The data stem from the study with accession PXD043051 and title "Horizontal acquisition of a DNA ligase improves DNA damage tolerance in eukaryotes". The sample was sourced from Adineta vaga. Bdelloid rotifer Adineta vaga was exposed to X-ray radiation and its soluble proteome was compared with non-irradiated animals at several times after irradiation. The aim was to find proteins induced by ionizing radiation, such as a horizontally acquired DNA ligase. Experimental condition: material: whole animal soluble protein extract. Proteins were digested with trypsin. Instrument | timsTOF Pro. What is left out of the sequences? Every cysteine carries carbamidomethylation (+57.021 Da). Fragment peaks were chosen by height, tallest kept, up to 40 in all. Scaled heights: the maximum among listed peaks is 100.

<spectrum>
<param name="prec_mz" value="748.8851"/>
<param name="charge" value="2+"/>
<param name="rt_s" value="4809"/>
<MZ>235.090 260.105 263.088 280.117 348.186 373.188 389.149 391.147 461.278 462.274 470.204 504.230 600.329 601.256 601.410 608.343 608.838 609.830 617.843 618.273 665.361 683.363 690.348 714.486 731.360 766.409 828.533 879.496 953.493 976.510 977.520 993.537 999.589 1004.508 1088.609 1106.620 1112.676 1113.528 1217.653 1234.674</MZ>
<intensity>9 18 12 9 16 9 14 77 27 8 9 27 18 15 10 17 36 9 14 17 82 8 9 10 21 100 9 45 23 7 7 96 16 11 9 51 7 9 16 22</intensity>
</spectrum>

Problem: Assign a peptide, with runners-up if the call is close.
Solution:
- MMQINLTGFLGGSK [very high]

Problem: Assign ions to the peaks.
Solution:
* 766.409 = y(8)
* 993.537 = y(10)
* 665.361 = y(7)
* 391.147 = b(3)
* 1106.620 = y(11)
* 879.496 = y(9)
* 608.838 = y(12)-H2O++
* 504.230 = b(4)
* 1234.674 = y(12)
* 731.360 = b(6)
* 260.105 = internal MQ
* 608.343 = y(6)
* 618.273 = b(5)
* 1217.653 = y(12)-NH3
* 348.186 = y(4)
* 617.843 = y(12)++
* 263.088 = b(2)
* 235.090 = a(2)
* 1088.609 = y(11)-H2O
* 373.188 = internal MQI
* 683.363 = y(13)++
* 977.520 = y(10)-NH3 isotope
* 976.510 = y(10)-NH3

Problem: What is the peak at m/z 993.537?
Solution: It is y(10) at m/z 993.537: the last 10 residues (NLTGFLGGSK), charge 1+.

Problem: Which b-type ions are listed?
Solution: b2, b3, b4, b5 and b6.